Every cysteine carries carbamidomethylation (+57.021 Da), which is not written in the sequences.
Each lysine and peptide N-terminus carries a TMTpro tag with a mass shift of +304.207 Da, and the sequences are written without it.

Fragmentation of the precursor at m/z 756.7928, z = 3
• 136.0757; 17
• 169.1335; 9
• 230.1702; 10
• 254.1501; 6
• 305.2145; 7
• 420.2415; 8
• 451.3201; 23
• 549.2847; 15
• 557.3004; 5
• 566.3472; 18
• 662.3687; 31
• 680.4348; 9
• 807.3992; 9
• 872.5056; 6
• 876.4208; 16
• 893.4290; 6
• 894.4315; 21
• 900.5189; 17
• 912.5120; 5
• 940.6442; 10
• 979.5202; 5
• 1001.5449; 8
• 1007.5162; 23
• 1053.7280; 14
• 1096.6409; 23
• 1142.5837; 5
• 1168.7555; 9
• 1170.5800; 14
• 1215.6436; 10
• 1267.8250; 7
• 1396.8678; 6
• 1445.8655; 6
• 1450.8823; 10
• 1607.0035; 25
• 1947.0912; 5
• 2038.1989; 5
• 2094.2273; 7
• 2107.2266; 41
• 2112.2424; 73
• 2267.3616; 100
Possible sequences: {"DELPIEVDLGKK": "confident"}
Modified residues: only the fixed ones | Theoretical neutral mass: 2267.3558 Da | Error: +0.3 ppm | Intensity explained: 30% | Cleavages seen: 9 of 11 | Neutral mass: 2267.357 Da | Stretches of unproven order: P4-I5, G10-K11
Explained peaks: 662.3687 b3 | 1607.0035 y9 | 451.3201 y1 | 900.5189 b11-H2O++ | 549.2847 b2 | 1053.7280 y4 | 940.6442 y3 | 1215.6436 b8 | 1168.7555 y5 | 420.2415 b1 | 1001.5449 b6 | 305.2145 tag ion | 1267.8250 y6 | 872.5056 b5 | 1396.8678 y7

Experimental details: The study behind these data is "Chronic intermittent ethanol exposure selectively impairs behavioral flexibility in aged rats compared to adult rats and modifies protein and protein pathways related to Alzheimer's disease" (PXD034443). Source organism: Rattus norvegicus. The sample: material: hippocampus; time: young adult (8 weeks old at start); tmt mix: ethanol gavage and water gavage rats; fraction: 1. Proteins were proteolysed with trypsin. MS/MS acquired on Q Exactive HF.